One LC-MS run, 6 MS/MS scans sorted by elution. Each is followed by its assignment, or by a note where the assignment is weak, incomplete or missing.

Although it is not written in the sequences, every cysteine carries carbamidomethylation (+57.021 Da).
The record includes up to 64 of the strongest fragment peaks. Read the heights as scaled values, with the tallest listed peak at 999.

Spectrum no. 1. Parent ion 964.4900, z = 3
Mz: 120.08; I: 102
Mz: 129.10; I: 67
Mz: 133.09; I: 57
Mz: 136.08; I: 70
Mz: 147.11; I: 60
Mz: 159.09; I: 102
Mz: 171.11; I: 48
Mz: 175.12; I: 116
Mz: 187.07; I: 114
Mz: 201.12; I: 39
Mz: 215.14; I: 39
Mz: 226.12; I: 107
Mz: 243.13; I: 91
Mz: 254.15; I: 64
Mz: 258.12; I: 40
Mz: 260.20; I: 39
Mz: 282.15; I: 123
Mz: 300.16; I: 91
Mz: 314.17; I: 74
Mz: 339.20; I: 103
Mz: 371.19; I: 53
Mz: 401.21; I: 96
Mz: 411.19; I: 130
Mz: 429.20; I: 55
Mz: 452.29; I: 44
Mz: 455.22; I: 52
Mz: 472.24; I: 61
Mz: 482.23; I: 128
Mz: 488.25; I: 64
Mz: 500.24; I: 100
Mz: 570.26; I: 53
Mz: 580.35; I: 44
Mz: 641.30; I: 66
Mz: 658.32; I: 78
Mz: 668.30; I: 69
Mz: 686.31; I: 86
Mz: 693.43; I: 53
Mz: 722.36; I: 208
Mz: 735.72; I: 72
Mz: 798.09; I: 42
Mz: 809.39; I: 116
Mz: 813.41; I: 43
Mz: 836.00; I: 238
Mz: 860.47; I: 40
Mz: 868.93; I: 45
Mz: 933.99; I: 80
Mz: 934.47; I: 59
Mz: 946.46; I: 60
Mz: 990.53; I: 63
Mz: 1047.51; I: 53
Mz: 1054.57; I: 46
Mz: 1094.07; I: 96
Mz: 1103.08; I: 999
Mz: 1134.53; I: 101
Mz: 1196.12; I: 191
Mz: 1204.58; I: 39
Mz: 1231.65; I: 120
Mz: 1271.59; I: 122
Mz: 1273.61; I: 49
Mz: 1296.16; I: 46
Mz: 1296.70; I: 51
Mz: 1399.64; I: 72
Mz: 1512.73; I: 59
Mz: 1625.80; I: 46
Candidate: EGLEAWPQLLQLLQHSTHSPHSPER at M+1
Reliability: 0.90
Assigned peaks: 175.12 (y1), 401.21 (y3), 488.25 (y4), 722.36 (y6), 809.39 (y7), 946.46 (y8), 1047.51 (y9), 1134.53 (y10), 1271.59 (y11), 1399.64 (y12), 1512.73 (y13), 1625.80 (y14), 813.41 (y14^2), 933.99 (y16^2), 990.53 (y17^2), 1054.57 (y18^2), 1103.08 (y19^2), 1196.12 (y20^2), 1231.65 (y21^2), 1296.16 (y22^2), 187.07 (b2), 300.16 (b3), 429.20 (b4), 500.24 (b5), 686.31 (b6), 868.93 (y15-NH3^2), 1094.07 (y19-H2O^2), 282.15 (b3-H2O), 411.19 (b4-H2O), 482.23 (b5-H2O), 668.30 (b6-H2O), 472.24 (a5), 658.32 (a6), 171.11 (int. GL), 215.14 (int. LE-CO), 226.12 (int. PQ), 243.13 (int. LE), 258.12 (int. AW), 314.17 (int. LEA), 339.20 (int. PQL), 371.19 (int. GLEA), 452.29 (int. PQLL), 580.35 (int. PQLLQ), 693.43 (int. PQLLQL), 159.09 (Imm-W)

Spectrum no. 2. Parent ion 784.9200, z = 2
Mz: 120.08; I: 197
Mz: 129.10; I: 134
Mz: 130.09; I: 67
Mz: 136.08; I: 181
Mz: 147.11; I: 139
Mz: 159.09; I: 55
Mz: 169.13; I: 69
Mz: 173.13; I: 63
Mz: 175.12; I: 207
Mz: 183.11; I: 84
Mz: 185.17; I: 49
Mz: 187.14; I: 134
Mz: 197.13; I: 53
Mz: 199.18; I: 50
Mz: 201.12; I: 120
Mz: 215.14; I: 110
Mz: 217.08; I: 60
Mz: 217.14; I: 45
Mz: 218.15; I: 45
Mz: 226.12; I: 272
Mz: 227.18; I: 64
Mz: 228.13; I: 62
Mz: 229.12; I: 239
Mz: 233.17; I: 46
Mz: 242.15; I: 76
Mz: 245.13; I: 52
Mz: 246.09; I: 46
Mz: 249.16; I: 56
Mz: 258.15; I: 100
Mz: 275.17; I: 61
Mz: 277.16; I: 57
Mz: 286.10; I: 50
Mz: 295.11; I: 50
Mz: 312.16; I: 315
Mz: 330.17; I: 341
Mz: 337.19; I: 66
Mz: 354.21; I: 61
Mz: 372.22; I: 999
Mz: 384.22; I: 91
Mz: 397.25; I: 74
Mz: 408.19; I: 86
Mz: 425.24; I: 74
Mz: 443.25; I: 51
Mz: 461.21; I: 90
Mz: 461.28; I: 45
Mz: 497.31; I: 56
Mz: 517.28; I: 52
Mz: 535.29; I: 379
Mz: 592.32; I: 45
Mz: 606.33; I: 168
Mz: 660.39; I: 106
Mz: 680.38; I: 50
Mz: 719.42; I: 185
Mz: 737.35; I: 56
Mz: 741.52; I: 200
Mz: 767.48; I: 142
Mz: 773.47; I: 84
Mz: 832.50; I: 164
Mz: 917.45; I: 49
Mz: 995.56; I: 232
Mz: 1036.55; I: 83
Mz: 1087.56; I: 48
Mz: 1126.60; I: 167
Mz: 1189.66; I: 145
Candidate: IDTLMYLLAYPQK
Reliability: 0.99
Assigned peaks: 147.11 (y1), 275.17 (y2), 372.22 (y3), 535.29 (y4), 606.33 (y5), 719.42 (y6), 832.50 (y7), 995.56 (y8), 1126.60 (y9), 229.12 (b2), 330.17 (b3), 443.25 (b4), 737.35 (b6), 129.10 (y1-H2O), 130.09 (y1-NH3), 258.15 (y2-NH3), 354.21 (y3-H2O), 517.28 (y4-H2O), 312.16 (b3-H2O), 425.24 (b4-H2O), 201.12 (a2), 187.14 (int. TL-CO), 197.13 (int. TL-H2O), 199.18 (int. LL-CO), 215.14 (int. TL), 217.08 (int. DT), 217.14 (int. LM-CO), 226.12 (int. PQ), 227.18 (int. LL), 245.13 (int. LM), 249.16 (int. YL-CO), 277.16 (int. YL), 295.11 (int. MY), 408.19 (int. LMY), 461.21 (int. DTLM), 461.28 (int. YLLA), 136.08 (Imm-Y)

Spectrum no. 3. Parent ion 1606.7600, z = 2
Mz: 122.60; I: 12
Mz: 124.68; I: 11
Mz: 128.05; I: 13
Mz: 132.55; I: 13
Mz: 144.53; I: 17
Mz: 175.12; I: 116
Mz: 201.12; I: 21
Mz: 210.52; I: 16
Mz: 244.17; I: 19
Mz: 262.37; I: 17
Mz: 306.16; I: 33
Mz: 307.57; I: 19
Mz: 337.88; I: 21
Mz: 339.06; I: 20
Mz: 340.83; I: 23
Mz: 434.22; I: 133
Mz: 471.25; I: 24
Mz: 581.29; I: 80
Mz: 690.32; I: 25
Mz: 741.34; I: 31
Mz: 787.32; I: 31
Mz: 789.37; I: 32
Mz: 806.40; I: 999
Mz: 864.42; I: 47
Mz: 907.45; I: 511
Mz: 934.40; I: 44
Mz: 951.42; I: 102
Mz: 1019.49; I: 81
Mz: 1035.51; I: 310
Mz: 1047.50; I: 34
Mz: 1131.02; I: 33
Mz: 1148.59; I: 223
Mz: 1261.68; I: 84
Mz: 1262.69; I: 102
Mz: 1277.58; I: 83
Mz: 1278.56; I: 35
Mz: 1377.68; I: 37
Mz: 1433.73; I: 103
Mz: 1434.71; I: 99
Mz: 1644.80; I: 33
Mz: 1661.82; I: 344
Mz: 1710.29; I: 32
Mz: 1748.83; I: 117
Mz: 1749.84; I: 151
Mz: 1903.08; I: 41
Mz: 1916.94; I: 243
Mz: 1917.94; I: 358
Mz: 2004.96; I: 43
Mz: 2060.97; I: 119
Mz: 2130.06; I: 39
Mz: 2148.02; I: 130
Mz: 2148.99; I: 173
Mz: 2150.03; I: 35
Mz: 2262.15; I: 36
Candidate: VASSSSGNNFLSGSPASPMGDILQTPQFQMR at M+1
Reliability: 0.90
Assigned peaks: 175.12 (y1), 306.16 (y2), 434.22 (y3), 581.29 (y4), 806.40 (y6), 907.45 (y7), 1035.51 (y8), 1148.59 (y9), 1261.68 (y10), 1433.73 (y12), 1661.82 (y14), 1748.83 (y15), 1916.94 (y17), 2060.97 (y19), 2148.02 (y20), 951.42 (b10), 789.37 (y6-NH3), 1644.80 (y14-NH3), 787.32 (b9-NH3), 934.40 (b10-NH3), 1277.58 (b14-H2O), 1278.56 (b14-NH3), 201.12 (int. LS), 1262.69 (y10+i), 1749.84 (y15+i), 1917.94 (y17+i)

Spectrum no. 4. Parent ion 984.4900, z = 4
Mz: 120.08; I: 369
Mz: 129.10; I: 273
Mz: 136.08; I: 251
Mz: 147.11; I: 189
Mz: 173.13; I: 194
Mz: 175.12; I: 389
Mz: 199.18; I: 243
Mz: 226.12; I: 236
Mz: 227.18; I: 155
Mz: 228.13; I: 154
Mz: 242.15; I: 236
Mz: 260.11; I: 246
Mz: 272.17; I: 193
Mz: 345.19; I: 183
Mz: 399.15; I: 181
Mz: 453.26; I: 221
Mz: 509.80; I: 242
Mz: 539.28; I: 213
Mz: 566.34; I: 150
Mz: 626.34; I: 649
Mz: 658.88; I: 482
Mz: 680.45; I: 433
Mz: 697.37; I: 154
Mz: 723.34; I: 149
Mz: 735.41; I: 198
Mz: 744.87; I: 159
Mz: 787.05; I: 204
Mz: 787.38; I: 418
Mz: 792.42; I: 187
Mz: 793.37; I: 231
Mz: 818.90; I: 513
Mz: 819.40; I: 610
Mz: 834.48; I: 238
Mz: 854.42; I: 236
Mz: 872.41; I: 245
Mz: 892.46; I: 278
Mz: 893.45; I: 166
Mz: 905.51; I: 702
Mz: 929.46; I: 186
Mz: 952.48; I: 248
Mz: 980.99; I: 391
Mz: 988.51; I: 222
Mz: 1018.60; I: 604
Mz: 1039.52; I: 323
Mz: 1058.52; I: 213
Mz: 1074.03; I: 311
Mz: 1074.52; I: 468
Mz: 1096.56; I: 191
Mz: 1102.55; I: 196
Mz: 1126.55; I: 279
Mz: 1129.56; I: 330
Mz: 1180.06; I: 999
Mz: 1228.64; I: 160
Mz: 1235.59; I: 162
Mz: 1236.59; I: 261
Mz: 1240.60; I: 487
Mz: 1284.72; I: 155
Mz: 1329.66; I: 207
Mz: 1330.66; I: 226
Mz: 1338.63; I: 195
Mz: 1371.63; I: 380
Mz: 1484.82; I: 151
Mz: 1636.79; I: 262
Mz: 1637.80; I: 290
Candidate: LPQPEAVVALLQGMQ(deam)PDGEGPVAPGGWHNGPHAPWAPR
Reliability: 0.65
Alternative assignments: LPQPEAVVALLQGMQPDGEGPVAPGGWHNGPHAPWAPR at M+1 (prob. 0.15); LPQPEAVVALLQ(deam)GMQPDGEGPVAPGGWHNGPHAPWAPR (prob. 0.05)
Assigned peaks (best match): 175.12 (y1), 272.17 (y2), 626.34 (y5), 697.37 (y6), 988.51 (y9), 1102.55 (y10), 1636.79 (y15), 818.90 (y15^2), 854.42 (y16^2), 952.48 (y18^2), 980.99 (y19^2), 1074.03 (y21^2), 1180.06 (y23^2), 787.05 (y23^3), 1338.63 (y26^2), 735.41 (b7), 834.48 (b8), 905.51 (b9), 1018.60 (b10), 1235.59 (y24-H2O^2), 226.12 (int. APG), 399.15 (int. Q(deam)PDG), 787.38 (y23^3+i), 819.40 (y15^2+i), 1074.52 (y21^2+i), 1637.80 (y15+i)

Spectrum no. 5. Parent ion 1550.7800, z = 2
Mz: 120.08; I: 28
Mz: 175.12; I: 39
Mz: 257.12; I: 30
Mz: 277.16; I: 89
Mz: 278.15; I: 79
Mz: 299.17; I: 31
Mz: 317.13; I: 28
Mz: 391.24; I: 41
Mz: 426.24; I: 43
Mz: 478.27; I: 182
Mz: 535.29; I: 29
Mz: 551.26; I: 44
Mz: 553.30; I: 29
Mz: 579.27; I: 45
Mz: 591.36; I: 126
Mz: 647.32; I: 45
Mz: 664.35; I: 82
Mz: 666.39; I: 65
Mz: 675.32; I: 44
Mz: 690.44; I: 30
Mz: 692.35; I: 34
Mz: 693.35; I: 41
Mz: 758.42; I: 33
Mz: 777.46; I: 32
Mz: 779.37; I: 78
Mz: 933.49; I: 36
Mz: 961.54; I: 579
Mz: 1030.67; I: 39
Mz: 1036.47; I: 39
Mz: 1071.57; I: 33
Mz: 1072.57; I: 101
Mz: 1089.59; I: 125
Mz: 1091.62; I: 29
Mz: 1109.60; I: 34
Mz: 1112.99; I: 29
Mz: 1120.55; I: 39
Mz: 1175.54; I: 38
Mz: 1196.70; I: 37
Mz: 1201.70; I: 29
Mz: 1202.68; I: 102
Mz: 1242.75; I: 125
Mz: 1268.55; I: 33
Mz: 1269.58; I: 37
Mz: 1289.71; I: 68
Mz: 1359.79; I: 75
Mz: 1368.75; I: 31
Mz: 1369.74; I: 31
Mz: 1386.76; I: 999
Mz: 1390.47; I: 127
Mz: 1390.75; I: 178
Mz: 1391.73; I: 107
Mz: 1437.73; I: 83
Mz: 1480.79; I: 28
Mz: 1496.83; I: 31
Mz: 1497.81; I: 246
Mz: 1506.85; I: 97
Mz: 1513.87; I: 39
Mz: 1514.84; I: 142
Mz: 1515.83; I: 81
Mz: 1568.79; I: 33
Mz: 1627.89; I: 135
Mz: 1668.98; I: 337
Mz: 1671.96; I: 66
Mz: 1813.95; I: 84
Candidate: IYMANVENTSYWLQPSLQPSSVISIMK at M+1
Reliability: 0.90
Assigned peaks: 278.15 (y2), 391.24 (y3), 478.27 (y4), 591.36 (y5), 777.46 (y7), 961.54 (y9), 1089.59 (y10), 1202.68 (y11), 1289.71 (y12), 1386.76 (y13), 1514.84 (y14), 1627.89 (y15), 277.16 (b2), 692.35 (b6), 1036.47 (b9), 1072.57 (y10-NH3), 1368.75 (y13-H2O), 1369.74 (y13-NH3), 1496.83 (y14-H2O), 1497.81 (y14-NH3), 675.32 (b6-NH3), 1268.55 (b11-H2O), 664.35 (a6), 317.13 (int. MAN), 426.24 (int. LQPS), 693.35 (b6+i)

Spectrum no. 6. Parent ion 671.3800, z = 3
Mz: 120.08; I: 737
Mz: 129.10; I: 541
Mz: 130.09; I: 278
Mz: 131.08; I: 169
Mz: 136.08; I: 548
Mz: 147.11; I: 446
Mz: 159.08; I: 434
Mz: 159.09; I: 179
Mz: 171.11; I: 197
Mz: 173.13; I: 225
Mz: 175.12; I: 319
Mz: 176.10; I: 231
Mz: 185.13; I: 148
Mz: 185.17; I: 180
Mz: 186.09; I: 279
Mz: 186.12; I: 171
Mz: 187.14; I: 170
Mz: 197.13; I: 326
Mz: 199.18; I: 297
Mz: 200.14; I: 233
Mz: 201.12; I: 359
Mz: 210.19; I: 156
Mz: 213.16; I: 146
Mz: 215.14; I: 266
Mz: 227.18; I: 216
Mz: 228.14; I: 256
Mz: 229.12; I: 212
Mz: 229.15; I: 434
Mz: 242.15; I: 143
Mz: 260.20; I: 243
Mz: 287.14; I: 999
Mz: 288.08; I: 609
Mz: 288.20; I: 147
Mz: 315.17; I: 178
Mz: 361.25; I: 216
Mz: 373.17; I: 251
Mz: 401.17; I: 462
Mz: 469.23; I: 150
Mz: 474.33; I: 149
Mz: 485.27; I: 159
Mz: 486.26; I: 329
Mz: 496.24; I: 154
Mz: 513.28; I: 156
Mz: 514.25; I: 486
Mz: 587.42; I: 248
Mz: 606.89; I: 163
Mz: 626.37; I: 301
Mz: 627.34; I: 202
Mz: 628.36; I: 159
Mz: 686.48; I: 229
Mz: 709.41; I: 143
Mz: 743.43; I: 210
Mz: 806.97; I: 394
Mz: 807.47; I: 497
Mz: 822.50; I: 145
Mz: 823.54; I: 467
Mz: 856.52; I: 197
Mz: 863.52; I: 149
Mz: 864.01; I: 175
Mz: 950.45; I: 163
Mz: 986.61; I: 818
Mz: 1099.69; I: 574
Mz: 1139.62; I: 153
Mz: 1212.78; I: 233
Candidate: TGQIN(deam)GDLLIYHVLLTLK
Reliability: 0.90
Assigned peaks: 147.11 (y1), 260.20 (y2), 361.25 (y3), 474.33 (y4), 587.42 (y5), 686.48 (y6), 823.54 (y7), 986.61 (y8), 1099.69 (y9), 1212.78 (y10), 606.89 (y10^2), 806.97 (y14^2), 863.52 (y15^2), 159.08 (b2), 287.14 (b3), 129.10 (y1-H2O), 130.09 (y1-NH3), 229.15 (y4-NH3^2), 131.08 (a2), 288.08 (int. N(deam)GD), 401.17 (int. IN(deam)GD), 513.28 (int. IYHV), 136.08 (Imm-Y), 807.47 (y14^2+i), 864.01 (y15^2+i)

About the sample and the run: Sample species: Homo sapiens. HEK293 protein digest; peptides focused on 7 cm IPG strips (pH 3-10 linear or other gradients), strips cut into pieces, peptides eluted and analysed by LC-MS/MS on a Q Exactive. Sample details: run type: fraction series; strain: HEK293; material: cells; dose: 250 µg peptide; fraction: 04. Digest: trypsin. MS2 fragmentation method: HCD.